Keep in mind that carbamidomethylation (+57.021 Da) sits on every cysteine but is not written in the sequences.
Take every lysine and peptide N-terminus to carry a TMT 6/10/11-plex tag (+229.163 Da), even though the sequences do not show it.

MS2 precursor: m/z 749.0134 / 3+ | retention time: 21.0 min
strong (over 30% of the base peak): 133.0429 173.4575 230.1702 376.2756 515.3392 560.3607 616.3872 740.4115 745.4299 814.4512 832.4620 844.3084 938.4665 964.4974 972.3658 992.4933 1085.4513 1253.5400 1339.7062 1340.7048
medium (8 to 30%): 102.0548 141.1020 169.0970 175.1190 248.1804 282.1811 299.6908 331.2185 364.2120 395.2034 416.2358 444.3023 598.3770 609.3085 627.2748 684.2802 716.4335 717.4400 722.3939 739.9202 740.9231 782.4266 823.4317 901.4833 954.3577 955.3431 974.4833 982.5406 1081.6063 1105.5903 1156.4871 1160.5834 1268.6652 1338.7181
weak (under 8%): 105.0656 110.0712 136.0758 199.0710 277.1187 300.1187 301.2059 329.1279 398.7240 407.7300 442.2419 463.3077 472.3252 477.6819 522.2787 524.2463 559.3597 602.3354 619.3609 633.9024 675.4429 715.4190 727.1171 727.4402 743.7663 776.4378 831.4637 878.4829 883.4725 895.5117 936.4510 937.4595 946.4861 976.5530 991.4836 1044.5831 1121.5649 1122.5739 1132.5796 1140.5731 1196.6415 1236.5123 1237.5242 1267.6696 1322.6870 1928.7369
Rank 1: TIATESCPALQCCEGYR
Est. probability: 0.99
Mods: only the fixed ones
Theoretical neutral mass: 2244.0176 Da
Mass error: +0.3 ppm
Explained intensity: 56%
Bonds covered: 15 of 16
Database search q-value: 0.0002
Taxon: Homo sapiens
Fragment matches: 102.0548: imm(E), 133.0429: imm(C(cam)), 136.0758: imm(Y), 141.1020: PA-CO internal, 169.0970: PA internal, 175.1190: y1, 230.1702: whole tag, 282.1811: PAL internal, 329.1279: CPA internal, 331.2185: b1, 395.2034: y3, 444.3023: b2, 477.6819: y7-H2O++, 515.3392: b3, 524.2463: y4, 598.3770: b4-H2O, 616.3872: b4, 627.2748: y10++, 684.2802: y5, 717.4400: a5, 745.4299: b5, 814.4512: b6-H2O, 832.4620: b6, 844.3084: y6, 954.3577: y7-H2O, 955.3431: y7-NH3, 964.4974: a7, 972.3658: y7, 974.4833: b7-H2O, 992.4933: b7, 1085.4513: y8, 1156.4871: y9, 1160.5834: b9, 1236.5123: y10-NH3, 1237.5242: y10-NH3 13C, 1253.5400: y10
Likely interfering peptide: YESLTDPSK (2+, m/z 749.41): 376.2756: y1, 463.3077: y2, 522.2787: b2, 560.3607: y3, 609.3085: b3, 722.3939: b4, 776.4378: y5, 938.4665: b6, 976.5530: y7, 1105.5903: y8

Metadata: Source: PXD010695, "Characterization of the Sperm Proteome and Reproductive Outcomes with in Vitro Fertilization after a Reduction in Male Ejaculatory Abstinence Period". Species sampled: Homo sapiens. enzyme=trypsin. The fragmentation method was HCD, and the measurements were made on Orbitrap Fusion.